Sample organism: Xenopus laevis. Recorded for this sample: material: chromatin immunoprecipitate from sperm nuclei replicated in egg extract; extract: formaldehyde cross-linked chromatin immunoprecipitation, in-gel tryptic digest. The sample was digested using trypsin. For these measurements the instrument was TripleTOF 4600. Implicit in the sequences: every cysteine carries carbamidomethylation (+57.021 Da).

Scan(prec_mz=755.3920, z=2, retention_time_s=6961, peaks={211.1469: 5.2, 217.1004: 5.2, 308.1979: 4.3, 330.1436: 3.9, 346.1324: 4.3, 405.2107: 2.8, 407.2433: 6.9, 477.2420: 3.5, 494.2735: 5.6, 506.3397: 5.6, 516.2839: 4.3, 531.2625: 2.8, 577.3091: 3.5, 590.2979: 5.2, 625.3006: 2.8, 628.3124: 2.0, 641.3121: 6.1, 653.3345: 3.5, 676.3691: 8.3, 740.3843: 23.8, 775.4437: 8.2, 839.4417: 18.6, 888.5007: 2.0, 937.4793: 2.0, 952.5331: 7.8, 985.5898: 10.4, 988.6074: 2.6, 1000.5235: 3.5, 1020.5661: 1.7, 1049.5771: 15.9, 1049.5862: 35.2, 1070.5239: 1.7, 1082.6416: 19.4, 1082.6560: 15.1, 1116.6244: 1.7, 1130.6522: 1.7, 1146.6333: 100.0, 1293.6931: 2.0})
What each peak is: 494.2735 [y4]; 641.3121 [y5 +M(+15.99)]; 839.4417 [y7 +VV]; 952.5331 [y8 +L]; 1049.5771 [y9 +P]; 1146.6333 [y10 +P]; 1293.6931 [y11 +F]; 477.2420 [y4-NH3]; 676.3691 [y6-CH4SO]; 775.4437 [y7-CH4SO]; 516.2839 [y9-H2O++]; 1082.6416 [y10-CH4SO]; 653.3345 [b6-H2O]; 211.1469 [int(PL)]; 308.1979 [int(PPL)]; 506.3397 [int(PPLVV)]
ID: ESFPPLVVM(+15.99)SPYK
Chance of being right: 0.90
Monoisotopic mass: 1508.7585 Da; Share of listed intensity explained: 61%; Bonds covered: 7 of 12; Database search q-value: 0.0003; Protein match: NADH dehydrogenase [ubiquinone] 1 alpha subcomplex subunit 7 (ndufa7.L, A0A974DYD5); Residues: 62-74; Species: Xenopus laevis; Residues the ladder does not order: E1-S2, S10-K13